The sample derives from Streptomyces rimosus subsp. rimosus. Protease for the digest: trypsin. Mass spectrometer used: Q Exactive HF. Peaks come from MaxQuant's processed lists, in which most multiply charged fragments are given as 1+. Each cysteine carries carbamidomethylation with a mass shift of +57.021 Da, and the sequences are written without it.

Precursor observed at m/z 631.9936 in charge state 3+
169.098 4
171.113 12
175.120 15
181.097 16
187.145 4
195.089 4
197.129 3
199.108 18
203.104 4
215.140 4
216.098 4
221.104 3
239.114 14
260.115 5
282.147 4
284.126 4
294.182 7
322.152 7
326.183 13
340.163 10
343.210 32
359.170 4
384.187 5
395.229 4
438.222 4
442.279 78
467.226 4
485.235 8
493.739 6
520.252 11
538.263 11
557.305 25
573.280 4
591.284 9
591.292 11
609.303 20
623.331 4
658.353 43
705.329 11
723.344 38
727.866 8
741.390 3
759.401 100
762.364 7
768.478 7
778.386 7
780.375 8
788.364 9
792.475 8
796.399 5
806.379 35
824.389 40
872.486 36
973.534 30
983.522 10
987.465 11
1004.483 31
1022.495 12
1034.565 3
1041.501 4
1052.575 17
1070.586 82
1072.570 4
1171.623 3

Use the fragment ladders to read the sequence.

The 3+ precursor ion, m/z 631.9936, has neutral mass 1892.959 Da.

We read the y series from the C-terminus, starting from water plus a proton (19.018):
y1 175.120: +156.102 = R
y3 343.210: +168.090 = a gap (could be A + P, in either order)
y4 442.279: +99.069 = V
y5 557.305: +115.026 = D
y6 658.353: +101.048 = T
y7 759.401: +101.048 = T
y8 872.486: +113.085 = L/I
y9 973.534: +101.048 = T
y10 1070.586: +97.052 = P
Subtract the last y ion from the whole peptide (MH+): 823.38 = an open gap

For the b series, read from the N-terminus and start from a proton (1.007):
b2 239.114: +238.107 = a gap (could be H + T, in either order)
b3 340.163: +101.049 = T
b5 538.263: +198.100 = a gap (could be P + T, in either order)
b6 609.303: +71.040 = A
b7 723.344: +114.041 = N
b8 824.389: +101.045 = T
b10 1022.495: +198.106 = a gap (could be P + T, in either order)

Partial sequence: <238.107>T<198.100>ANTPTLTTDV<168.090>R. Each L may be isoleucine.

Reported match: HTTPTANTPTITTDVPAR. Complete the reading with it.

The gap of 238.107 is HT, calculated 238.107.
The gap of 198.100 is PT, calculated 198.100.
The gap of 168.090 is PA, calculated 168.090.
The peptide's calculated mass is 1892.959 Da.

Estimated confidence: almost certain
Annotated peaks:
int(PA): 169.10
int(TP-CO): 171.11
y1: 175.12
int(TP-H2O): 181.10
int(TI-CO): 187.15
int(VP): 197.13
int(TP): 199.11
int(TT): 203.10
int(TI): 215.14
int(NT): 216.10
b2-H2O: 221.10
b2: 239.11
b3-H2O: 322.15
y3-NH3: 326.18
b3: 340.16
y3: 343.21
int(PTAN): 384.19
y4: 442.28
int(PTANT): 485.24
b5-H2O: 520.25
b5: 538.26
y5: 557.31
b6-H2O: 591.29
b6: 609.30
y6: 658.35
b7-H2O: 705.33
b7: 723.34
y7-H2O: 741.39
y7: 759.40
a8: 796.40
b8-H2O: 806.38
b8: 824.39
y8: 872.49
y9: 973.53
b10-H2O: 1004.48
b10: 1022.50
y10-H2O: 1052.58
y10: 1070.59